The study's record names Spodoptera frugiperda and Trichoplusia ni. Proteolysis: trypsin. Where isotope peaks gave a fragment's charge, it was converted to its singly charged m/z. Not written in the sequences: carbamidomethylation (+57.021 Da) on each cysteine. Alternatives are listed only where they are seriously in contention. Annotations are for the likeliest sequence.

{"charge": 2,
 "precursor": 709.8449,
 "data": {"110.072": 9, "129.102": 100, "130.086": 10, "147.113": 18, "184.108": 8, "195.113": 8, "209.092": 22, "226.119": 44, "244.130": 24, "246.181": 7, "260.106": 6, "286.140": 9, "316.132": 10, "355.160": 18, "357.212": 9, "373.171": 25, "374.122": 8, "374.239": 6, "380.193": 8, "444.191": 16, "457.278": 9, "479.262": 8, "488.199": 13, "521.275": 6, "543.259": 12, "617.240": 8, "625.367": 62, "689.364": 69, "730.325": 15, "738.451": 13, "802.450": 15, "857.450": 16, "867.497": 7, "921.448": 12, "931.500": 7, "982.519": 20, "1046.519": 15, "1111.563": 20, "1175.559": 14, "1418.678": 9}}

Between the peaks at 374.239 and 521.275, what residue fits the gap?
The step is 147.036; methionine (M) with oxidation has residue mass 147.035 and matches it.

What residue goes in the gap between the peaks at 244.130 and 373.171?
The gap is 129.041, which matches glutamate (E), residue mass 129.043.

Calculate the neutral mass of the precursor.
Take the m/z, subtract 1.00728, multiply what remains by 2, and you get 1417.675 Da.

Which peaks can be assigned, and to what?
ion	m/z
y1-H2O	129.102
y1-NH3	130.086
y1	147.113
b2-H2O	226.119
b2	244.130
y2	246.181
internal-PAM[+15.9949]	316.132
b3-H2O	355.160
y3-NH3	357.212
b3	373.171
internal-EDE	374.122
y3	374.239
internal-PAM[+15.9949]Q	444.191
y4-CH4SO	457.278
b4	488.199
y4	521.275
internal-PAM[+15.9949]QV	543.259
b5	617.240
y6-CH4SO	625.367
y6	689.364
b6	730.325
y7-CH4SO	738.451
y7	802.450
y8-CH4SO	867.497
y9-CH4SO	982.519
y9	1046.519
y10-CH4SO	1111.563
y10	1175.559
p	1418.678

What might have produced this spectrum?
DKEDELPAM[+15.9949]QVK
Certainty: 0.99